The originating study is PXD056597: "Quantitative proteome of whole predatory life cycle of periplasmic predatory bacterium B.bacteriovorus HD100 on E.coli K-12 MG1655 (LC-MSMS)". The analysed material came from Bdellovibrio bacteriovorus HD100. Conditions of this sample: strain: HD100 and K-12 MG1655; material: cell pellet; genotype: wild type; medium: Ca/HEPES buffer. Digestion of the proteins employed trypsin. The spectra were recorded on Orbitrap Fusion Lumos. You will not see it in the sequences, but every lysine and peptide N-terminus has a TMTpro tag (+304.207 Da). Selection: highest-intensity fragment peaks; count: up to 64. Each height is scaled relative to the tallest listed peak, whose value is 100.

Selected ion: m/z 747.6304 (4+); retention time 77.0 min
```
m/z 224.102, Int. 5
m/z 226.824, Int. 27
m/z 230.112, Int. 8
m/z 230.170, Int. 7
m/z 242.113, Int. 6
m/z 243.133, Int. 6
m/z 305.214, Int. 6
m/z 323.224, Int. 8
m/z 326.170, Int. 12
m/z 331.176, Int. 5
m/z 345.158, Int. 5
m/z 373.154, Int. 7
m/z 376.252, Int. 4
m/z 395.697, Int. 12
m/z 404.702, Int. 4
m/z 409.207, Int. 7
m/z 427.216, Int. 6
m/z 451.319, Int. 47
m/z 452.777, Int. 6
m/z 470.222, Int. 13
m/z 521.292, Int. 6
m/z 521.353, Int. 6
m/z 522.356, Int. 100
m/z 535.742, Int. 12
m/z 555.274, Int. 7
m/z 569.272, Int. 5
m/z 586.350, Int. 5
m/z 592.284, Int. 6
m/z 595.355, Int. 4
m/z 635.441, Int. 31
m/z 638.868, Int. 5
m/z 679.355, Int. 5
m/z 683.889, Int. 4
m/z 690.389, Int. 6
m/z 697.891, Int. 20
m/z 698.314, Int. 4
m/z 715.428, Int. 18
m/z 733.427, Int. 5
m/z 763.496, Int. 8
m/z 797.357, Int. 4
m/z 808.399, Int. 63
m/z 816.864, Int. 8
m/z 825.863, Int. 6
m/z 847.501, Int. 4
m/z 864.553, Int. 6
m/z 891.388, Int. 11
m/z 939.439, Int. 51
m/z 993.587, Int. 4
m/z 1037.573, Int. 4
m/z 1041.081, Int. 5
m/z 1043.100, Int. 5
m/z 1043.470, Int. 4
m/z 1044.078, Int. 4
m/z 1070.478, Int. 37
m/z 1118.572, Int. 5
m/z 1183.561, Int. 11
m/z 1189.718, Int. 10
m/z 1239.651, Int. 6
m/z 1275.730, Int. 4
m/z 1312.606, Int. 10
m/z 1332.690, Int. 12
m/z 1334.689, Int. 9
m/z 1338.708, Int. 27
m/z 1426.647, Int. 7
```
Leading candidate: TDGTEMMLENPSGMPVETQIAK 0.99
Mods: only the fixed ones
Elemental formula: C114[13C]14H213N27[15N]4O43S3
Monoisotopic mass: 2986.4947 Da
Intensity explained: 61%
Bonds covered: 15 of 21
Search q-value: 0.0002
Observed mass: 2986.492 Da
Order not shown by the fragments: T1-D2, G3-T4, P11-M14, P15-V16
Annotation: 522.356 y2+; 808.399 b5+; 939.439 b6+; 451.319 y1+; 1070.478 b7+; 635.441 y3+; 326.170 internal PVE; 1183.561 b8+; 1312.606 b9+; 1189.718 y8+; 763.496 y4+; 230.112 internal TQ; 1426.647 b10+; 555.274 internal PVETQ; 373.154 internal PSGM; 305.214 tag ion; 864.553 y5+; 521.292 b2+; 243.133 internal LE; 427.216 internal PVET; 242.113 internal PSG; 224.102 internal PSG-H2O; 679.355 b4+; 569.272 internal PSGMPV; 586.350 y8-H2O++; 993.587 y6+; 595.355 y8++